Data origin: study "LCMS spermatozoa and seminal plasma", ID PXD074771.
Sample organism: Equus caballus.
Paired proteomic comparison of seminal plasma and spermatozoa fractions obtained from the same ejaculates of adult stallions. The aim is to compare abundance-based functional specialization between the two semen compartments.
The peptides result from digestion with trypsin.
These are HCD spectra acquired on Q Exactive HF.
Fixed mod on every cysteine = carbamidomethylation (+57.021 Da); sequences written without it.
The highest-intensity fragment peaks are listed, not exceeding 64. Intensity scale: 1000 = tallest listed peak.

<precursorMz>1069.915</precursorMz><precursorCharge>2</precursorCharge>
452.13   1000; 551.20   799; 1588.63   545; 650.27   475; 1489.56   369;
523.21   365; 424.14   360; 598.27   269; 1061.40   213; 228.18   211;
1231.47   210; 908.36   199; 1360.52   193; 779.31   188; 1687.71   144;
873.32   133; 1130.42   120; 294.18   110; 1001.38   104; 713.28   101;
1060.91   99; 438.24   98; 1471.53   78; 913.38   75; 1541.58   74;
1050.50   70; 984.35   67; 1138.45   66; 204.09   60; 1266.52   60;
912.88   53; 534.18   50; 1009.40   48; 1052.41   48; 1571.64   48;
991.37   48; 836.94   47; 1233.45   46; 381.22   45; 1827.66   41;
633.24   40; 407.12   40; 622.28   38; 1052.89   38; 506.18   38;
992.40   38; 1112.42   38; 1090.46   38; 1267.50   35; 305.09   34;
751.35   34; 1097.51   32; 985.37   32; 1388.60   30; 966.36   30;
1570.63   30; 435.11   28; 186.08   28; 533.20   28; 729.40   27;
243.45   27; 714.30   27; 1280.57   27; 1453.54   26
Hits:
#1 CGN[Ammonia-loss]HVVEETEQCDCGSFK, probability 75%
Neutral mass: 2137.815 Da
Interpreted peaks:
294.18,y2
381.22,y3
424.14,a4
435.11,b4-NH3
438.24,y4
452.13,b4
523.21,a5
533.20,b5-H2O
534.18,b5-NH3
551.20,b5
598.27,y5
622.28,a6
633.24,b6-NH3
650.27,b6
713.28,y6
779.31,b7
873.32,y7
908.36,b8
912.88,y15^2
913.38,y15^2 isotope
984.35,y8-NH3
1001.38,y8
1009.40,b9
1060.91,parent-H2O^2
1061.40,parent-NH3^2
1112.42,y9-H2O
1130.42,y9
1138.45,b10
1231.47,y10
1266.52,b11
1360.52,y11
1471.53,y12-H2O
1489.56,y12
1541.58,b13
1570.63,y13-H2O
1571.64,y13-H2O isotope
1588.63,y13
1687.71,y14
1827.66,b16-H2O